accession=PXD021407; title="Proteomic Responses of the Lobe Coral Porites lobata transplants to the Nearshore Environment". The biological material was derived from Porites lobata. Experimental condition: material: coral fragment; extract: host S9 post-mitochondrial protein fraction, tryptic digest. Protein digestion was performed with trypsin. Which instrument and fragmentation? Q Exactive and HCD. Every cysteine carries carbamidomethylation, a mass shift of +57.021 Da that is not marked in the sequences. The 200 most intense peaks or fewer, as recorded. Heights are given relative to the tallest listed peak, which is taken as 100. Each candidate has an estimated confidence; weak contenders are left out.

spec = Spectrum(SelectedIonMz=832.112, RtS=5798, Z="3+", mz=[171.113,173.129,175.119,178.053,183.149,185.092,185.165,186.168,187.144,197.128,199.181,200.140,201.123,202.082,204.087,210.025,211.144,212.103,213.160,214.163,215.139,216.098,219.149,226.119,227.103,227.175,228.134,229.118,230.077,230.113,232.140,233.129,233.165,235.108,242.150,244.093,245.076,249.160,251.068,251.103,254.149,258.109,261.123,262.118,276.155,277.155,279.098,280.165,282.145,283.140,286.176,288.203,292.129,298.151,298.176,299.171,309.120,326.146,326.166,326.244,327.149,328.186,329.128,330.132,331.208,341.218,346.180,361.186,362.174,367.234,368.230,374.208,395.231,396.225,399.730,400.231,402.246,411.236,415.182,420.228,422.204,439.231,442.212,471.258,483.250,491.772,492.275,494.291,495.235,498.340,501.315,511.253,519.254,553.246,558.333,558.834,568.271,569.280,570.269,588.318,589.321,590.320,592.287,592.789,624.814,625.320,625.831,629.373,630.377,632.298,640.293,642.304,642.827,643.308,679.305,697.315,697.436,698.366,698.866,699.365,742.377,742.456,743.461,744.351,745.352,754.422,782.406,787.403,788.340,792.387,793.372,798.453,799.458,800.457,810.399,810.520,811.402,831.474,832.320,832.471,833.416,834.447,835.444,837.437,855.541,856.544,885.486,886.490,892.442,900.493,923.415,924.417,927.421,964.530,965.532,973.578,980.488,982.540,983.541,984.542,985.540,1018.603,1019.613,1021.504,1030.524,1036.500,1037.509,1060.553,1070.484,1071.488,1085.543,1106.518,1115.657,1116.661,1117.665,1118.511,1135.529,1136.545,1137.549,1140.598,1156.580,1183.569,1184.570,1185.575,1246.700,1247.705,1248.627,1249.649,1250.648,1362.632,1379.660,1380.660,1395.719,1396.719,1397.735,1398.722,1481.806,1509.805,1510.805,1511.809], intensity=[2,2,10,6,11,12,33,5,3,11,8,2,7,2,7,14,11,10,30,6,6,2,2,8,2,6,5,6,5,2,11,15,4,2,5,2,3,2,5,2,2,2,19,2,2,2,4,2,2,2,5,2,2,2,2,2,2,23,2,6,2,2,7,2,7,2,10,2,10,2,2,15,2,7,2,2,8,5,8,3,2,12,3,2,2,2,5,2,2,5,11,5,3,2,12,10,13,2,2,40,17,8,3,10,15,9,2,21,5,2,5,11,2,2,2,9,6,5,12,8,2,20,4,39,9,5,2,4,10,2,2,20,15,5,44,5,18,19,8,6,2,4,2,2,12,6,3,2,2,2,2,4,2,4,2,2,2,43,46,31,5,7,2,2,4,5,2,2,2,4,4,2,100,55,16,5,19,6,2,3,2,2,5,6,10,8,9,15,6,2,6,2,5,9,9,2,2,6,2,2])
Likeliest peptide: IGEDPQGIPNNLMPYLLQVAVGR
Assignment confidence: firm
Share of listed intensity explained: 39%; Bonds covered: 18 of 22; Precursor neutral mass: 2493.314 Da; Order not fixed by the main ion series: I1-G2, E3-D4, P5-Q6, P9-N10
Assigned peaks:
- b2, 171.113
- y1, 175.119
- int(AVG), 228.134
- y2, 232.140
- b3-18, 282.145
- int(PQG), 283.140
- int(QGI), 299.171
- int(PNN), 326.146
- int(PNN) isotope, 327.149
- y3, 331.208
- int(LQV), 341.218
- int(PYL), 374.208
- int(PQGI), 396.225
- y4, 402.246
- b4, 415.182
- int(IPNN), 439.231
- y5, 501.315
- y10^2+, 558.333
- y10^2+ isotope, 558.834
- int(PNNLM), 570.269
- y6, 629.373
- y6 isotope, 630.377
- b6, 640.293
- b7-18, 679.305
- b7, 697.315
- y7, 742.456
- y7 isotope, 743.461
- a8, 782.406
- b8-18, 792.387
- b8-17, 793.372
- b8, 810.399
- b8 isotope, 811.402
- y15-17^2+, 834.447
- y8, 855.541
- y8 isotope, 856.544
- y18-17^2+, 983.541
- y9, 1018.603
- y9 isotope, 1019.613
- b10, 1021.504
- y10, 1115.657
- y10 isotope, 1116.661
- y10 2nd isotope, 1117.665
- b11-17, 1118.511
- b11, 1135.529
- y11, 1246.700
- y11 isotope, 1247.705
- b12, 1248.627
- b13-17, 1362.632
- b13, 1379.660
- b13 isotope, 1380.660